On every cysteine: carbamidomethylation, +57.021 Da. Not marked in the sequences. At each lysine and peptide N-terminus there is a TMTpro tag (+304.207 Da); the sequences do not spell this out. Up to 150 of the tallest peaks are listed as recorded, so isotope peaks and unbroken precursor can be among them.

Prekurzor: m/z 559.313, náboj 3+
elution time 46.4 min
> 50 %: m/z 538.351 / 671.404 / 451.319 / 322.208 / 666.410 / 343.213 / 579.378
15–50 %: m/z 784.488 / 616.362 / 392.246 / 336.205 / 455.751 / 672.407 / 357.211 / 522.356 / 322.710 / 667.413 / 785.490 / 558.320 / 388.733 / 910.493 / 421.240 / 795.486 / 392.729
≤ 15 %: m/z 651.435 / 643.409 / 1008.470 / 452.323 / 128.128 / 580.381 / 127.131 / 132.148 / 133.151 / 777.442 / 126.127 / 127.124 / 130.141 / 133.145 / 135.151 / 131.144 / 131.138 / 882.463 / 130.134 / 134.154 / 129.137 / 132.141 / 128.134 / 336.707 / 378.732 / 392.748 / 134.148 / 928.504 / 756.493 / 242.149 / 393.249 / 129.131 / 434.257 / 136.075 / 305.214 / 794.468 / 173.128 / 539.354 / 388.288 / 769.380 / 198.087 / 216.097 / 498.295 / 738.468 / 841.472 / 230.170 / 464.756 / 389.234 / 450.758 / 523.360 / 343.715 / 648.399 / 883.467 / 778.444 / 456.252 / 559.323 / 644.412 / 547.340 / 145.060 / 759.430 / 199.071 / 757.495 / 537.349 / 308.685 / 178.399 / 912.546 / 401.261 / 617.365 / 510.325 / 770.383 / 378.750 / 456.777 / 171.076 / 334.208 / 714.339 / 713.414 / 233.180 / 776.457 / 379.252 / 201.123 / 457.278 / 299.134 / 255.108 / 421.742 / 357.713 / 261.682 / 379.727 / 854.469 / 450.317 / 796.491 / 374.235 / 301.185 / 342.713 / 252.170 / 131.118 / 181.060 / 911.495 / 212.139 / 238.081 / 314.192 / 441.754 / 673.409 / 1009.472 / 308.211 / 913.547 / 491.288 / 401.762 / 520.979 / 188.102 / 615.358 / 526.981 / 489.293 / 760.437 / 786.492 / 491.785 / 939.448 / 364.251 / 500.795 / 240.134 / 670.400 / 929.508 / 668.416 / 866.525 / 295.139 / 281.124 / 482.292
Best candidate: SPS[Phospho]LLQSGAK [near certain]
Chemical formula: C58[13C]14H125N14[15N]4O24P; Share of listed intensity explained: 50%; Backbone bonds with an ion: 7 of 9; Source protein: Myb-binding protein 1A (MYBBP1A, Q9BQG0); Residues: 1308-1317; Residues whose order the peaks leave open: P2-L4
Assigned peaks:
reporter ion 126.13
reporter ion 127.12
reporter ion 127.13
reporter ion 128.13
reporter ion 128.13
reporter ion 129.13
reporter ion 129.14
reporter ion 130.13
reporter ion 130.14
reporter ion 131.14
reporter ion 131.14
reporter ion 132.14
reporter ion 132.15
reporter ion 133.15
reporter ion 133.15
reporter ion 134.15
reporter ion 134.15
reporter ion 135.15
SGA-H2O internal 198.09
SGA internal 216.10
y2^2 261.68
whole tag 305.21
a1 364.25
y5-H2O^2 388.73
y5-H2O^2 isotope 389.23
b1 392.25
b1 isotope 393.25
y1 451.32
y1 isotope 452.32
y2 522.36
y2 isotope 523.36
y3 579.38
y3 isotope 580.38
y4-H2O 648.40
y4 666.41
y4 isotope 667.41
y4 2nd isotope 668.42
b4-H3PO4 671.40
b4-H3PO4 isotope 672.41
b4-H3PO4 2nd isotope 673.41
b4 769.38
b4 isotope 770.38
y5-H2O 776.46
y5-NH3 777.44
y5-NH3 isotope 778.44
b5-H3PO4 784.49
b5-H3PO4 isotope 785.49
b5-H3PO4 2nd isotope 786.49
y5 794.47
a5 854.47
b5 882.46
b5 isotope 883.47
b6-H3PO4 912.55
b6-H3PO4 isotope 913.55

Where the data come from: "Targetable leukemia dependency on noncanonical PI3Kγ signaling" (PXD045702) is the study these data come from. Origin (species): Homo sapiens. Sample conditions: extract: phosphopeptide enrichment (Fe-NTA). Protease used: trypsin. Instrument: Orbitrap Fusion Lumos; fragmentation: HCD.